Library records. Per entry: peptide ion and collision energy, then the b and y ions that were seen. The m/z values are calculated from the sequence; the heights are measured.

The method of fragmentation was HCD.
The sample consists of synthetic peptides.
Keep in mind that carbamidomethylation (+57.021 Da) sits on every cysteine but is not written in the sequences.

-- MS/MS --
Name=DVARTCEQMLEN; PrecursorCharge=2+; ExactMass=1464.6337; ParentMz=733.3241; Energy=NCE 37
#mass/charge|intensity|label
133.061|0.32|y1
215.103|0.29|b2
262.103|0.05|y2
286.140|0.06|b3
416.685|0.06|b7++
442.241|0.13|b4
480.714|0.09|b8++
543.289|0.04|b5
546.234|0.05|b9++
703.319|0.13|b6
832.362|0.51|b7
960.420|1.00|b8
1091.461|0.59|b9
1204.545|0.05|b10

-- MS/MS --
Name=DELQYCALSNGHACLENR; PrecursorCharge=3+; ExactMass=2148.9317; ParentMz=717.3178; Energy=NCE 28
#mass/charge|intensity|label
175.119|0.03|y1
245.077|0.84|b2
289.162|0.10|y2
358.161|0.27|b3
418.204|0.04|y3
450.211|0.03|y7++
478.722|0.03|y8++
486.219|0.10|b4
531.289|0.04|y4
535.743|0.06|y9++
579.259|0.22|y10++
635.802|0.24|y11++
649.283|0.05|b5
671.320|0.30|y12++
691.319|0.10|y5
751.335|0.61|y13++
762.356|0.14|y6
832.867|1.00|y14++
880.351|0.04|b7
896.896|0.29|y15++
899.415|0.06|y7
953.438|0.14|y16++
956.437|0.08|y8
1070.480|0.07|y9
1157.512|0.13|y10
1270.596|0.04|y11
1341.633|0.03|y12

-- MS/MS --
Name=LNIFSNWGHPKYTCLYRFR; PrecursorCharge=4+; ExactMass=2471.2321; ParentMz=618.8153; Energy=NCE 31
#mass/charge|intensity|label
175.119|0.05|y1
228.134|1.00|b2
322.187|0.01|y2
341.218|0.09|b3
377.722|0.01|y5++
468.580|0.03|y10+++
488.287|0.02|b4
508.261|0.03|y7++
514.266|0.05|y11+++
533.273|0.04|y12+++
589.792|0.06|y8++
595.300|0.14|y13+++
633.314|0.16|y14+++
653.840|0.04|y9++
662.325|0.71|y15+++
665.658|0.01|b16+++
702.366|0.90|y10++
711.348|0.70|y16+++
749.042|0.18|y17+++
770.896|0.18|y11++
787.057|0.03|y18+++
799.406|0.49|y12++
892.446|0.20|y13++
914.466|0.01|y6
916.451|0.01|b15++
949.468|0.10|y14++
992.984|0.19|y15++
1066.518|0.13|y16++
1403.725|0.01|y10

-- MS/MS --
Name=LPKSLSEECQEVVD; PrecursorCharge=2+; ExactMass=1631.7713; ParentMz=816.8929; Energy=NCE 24
#mass/charge|intensity|label
134.045|0.01|y1
211.144|0.02|b2
233.113|0.22|y2
332.182|0.06|y3
339.239|0.03|b3
426.271|0.03|b4
461.224|0.01|y4
539.355|0.06|b5
586.784|0.08|b10++
589.283|0.02|y5
626.387|0.04|b6
651.306|0.68|b11++
700.840|1.00|b12++
749.313|0.03|y6
750.374|0.44|b13++
755.430|0.07|b7
760.351|0.07|y13++
878.356|0.01|y7
884.472|0.09|b8
1044.503|0.04|b9
1094.431|0.01|y9
1172.562|0.06|b10
1301.604|0.15|b11
1400.673|0.15|b12